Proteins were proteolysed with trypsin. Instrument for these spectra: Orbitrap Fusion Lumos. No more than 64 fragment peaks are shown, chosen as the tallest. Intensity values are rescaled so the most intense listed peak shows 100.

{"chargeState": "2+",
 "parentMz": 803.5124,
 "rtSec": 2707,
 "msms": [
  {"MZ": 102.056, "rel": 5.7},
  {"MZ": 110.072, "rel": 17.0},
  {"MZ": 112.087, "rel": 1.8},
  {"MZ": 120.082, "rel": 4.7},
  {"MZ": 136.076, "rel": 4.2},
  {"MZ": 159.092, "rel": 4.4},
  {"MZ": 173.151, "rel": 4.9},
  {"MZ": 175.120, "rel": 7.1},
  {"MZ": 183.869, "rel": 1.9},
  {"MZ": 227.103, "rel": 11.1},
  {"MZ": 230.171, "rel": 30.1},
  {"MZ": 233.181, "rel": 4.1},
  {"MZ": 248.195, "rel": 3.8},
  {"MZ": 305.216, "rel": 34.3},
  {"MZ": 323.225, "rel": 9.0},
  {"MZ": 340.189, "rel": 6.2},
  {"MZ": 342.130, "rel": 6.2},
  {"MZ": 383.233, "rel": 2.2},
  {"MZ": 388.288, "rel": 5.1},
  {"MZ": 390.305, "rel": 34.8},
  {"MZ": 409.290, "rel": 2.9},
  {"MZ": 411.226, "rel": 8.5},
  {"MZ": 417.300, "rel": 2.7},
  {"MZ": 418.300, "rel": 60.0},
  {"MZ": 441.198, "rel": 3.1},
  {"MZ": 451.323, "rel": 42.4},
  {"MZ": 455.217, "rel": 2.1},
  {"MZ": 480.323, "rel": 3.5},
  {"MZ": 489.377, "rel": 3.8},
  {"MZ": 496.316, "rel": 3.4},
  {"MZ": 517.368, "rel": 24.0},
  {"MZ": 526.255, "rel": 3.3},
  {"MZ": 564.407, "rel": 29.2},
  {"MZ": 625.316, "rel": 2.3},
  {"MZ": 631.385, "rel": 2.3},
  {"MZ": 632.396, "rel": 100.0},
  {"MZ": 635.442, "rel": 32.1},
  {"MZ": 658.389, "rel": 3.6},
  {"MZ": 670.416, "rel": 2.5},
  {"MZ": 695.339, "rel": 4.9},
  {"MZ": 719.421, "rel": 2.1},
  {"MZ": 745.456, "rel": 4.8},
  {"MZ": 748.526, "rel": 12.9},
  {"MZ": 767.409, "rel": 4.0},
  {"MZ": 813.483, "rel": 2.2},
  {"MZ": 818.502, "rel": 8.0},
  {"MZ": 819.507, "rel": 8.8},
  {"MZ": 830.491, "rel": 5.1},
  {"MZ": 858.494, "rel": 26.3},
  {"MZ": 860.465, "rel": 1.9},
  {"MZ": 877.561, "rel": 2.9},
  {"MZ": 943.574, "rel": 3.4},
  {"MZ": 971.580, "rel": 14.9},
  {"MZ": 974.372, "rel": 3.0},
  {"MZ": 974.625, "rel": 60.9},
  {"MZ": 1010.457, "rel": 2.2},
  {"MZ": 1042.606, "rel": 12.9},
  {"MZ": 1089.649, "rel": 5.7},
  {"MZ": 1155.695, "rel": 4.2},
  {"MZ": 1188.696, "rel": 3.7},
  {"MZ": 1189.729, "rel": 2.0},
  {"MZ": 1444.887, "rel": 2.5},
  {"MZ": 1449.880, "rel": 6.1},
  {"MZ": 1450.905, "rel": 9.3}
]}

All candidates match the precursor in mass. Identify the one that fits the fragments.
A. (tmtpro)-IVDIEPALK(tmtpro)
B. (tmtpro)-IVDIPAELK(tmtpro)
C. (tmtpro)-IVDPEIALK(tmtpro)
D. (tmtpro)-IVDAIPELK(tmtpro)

(tmtpro)-IVDPEIALK(tmtpro), labeled C. Per candidate, the matched b and y ions number 12 for A, 10 for B, 14 for C and 10 for D.

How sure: 0.99
Peak annotations: 451.323 y1, 564.407 y2, 635.442 y3, 748.526 y4, 877.561 y5, 974.625 y6, 1089.649 y7, 418.300 b1, 517.368 b2, 632.396 b3, 858.494 b5, 971.580 b6, 1042.606 b7, 1155.695 b8, 390.305 a1, 489.377 a2, 830.491 a5, 943.574 a6, 227.103 internal PE, 340.189 internal PEI, 342.130 internal DPE, 411.226 internal PEIA, 441.198 internal VDPE, 455.217 internal DPEI, 102.056 E immonium, 305.216 whole tag